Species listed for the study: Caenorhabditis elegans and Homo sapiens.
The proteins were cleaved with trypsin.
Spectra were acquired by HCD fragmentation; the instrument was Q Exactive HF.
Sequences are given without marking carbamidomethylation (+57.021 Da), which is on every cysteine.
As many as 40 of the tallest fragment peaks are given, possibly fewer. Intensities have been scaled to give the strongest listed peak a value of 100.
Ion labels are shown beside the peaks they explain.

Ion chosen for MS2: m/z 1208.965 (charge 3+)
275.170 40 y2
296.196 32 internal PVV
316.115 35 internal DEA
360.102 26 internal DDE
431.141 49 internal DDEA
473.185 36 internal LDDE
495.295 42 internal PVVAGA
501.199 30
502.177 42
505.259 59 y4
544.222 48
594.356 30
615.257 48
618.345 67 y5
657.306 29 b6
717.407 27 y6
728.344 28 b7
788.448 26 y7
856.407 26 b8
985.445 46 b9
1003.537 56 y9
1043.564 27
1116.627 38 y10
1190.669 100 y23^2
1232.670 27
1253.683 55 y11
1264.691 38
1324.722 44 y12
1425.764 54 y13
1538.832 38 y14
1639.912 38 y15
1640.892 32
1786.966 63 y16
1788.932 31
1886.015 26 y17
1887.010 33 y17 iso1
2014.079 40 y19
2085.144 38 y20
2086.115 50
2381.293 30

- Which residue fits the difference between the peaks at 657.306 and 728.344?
  Between the peaks lies a gap of 71.038, matching alanine (A), for which the residue mass is 71.037.

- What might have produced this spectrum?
  * ILDDEAAQELM[+15.9949]PVVAGAVFTLTAHLSQAVLTEQK | 0.99